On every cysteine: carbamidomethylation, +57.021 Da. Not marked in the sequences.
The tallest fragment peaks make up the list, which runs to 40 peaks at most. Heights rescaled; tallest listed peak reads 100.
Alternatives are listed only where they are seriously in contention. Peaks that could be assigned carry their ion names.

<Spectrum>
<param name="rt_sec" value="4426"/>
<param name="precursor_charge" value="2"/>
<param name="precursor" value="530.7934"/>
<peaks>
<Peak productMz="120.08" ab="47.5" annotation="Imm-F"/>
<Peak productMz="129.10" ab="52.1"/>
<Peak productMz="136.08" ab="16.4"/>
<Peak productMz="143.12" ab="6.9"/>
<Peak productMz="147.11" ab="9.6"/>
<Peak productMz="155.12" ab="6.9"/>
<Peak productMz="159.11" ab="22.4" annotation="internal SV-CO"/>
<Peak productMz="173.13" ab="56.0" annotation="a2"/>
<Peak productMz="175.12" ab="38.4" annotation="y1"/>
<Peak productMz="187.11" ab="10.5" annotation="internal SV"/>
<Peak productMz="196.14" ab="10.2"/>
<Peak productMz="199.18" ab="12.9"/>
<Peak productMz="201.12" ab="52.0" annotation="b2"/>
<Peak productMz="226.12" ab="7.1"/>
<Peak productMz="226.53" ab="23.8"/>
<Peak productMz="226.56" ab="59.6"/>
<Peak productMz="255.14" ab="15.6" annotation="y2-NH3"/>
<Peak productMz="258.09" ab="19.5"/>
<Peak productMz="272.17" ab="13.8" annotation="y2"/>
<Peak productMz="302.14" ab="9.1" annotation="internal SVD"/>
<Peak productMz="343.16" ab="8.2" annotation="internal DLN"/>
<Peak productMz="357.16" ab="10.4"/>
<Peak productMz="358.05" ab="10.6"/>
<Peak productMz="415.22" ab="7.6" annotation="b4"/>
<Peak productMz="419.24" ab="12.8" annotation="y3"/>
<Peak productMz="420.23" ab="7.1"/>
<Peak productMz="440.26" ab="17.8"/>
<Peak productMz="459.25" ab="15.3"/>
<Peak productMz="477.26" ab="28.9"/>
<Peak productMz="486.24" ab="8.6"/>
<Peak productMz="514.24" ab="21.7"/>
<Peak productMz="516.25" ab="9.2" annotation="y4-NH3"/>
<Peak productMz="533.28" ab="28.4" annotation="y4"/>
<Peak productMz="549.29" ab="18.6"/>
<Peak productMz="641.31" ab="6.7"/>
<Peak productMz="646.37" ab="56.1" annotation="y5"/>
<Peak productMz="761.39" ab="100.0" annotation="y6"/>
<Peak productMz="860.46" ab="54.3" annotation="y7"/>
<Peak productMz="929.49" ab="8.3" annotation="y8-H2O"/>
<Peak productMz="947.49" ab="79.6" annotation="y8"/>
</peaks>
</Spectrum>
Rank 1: LSVDLNFPR (confidence 0.99)
Modified residues: none
Molecular formula: C48H77N13O14
Precursor error: +0.9 ppm
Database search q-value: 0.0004
Source protein: Capsule assembly protein Wzi (CBS1_08380, A0ABX5QTN1)
Protein's organism: Fervidobacterium changbaicum
Observed mass: 1059.572 Da
Stretches of unproven order: none

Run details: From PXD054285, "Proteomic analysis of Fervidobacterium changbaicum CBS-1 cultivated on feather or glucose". The sample was taken from Fervidobacterium changbaicum. Recorded for this sample: strain: CBS-1; genome: CP026721. enzyme=trypsin. The mass spectrometer was Orbitrap Exploris 480.